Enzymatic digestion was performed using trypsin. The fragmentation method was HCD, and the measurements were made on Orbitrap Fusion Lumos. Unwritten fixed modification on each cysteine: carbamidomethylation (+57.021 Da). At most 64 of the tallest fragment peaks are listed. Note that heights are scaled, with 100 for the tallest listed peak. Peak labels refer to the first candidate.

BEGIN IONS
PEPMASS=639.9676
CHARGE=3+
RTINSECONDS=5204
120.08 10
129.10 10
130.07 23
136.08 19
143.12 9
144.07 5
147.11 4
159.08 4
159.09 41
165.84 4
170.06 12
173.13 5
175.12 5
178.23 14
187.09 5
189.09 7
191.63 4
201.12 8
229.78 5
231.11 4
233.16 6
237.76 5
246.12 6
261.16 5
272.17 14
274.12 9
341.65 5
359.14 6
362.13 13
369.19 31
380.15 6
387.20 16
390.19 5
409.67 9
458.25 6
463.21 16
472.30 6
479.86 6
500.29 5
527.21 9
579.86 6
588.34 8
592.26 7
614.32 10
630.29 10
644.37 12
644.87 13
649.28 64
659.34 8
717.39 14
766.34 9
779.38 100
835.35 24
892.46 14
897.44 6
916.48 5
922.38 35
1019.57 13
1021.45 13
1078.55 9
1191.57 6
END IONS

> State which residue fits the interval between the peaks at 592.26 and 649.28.
Gap: 57.02 | Match: glycine (G) | Residue mass: 57.02

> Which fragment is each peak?
175.12: y1; 463.21: y4; 592.26: y5; 649.28: y6; 835.35: y7; 922.38: y8; 1021.45: y9; 1191.57: y11; 380.15: b3; 527.21: b4; 897.44: b8; 409.67: y7-NH3^2; 362.13: b3-H2O; 766.34: b7-H2O; 189.09: a2; 120.08: imm(F); 136.08: imm(Y); 159.09: imm(W)

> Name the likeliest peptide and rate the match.
DTYFVTGIVSWGEGCAR 99%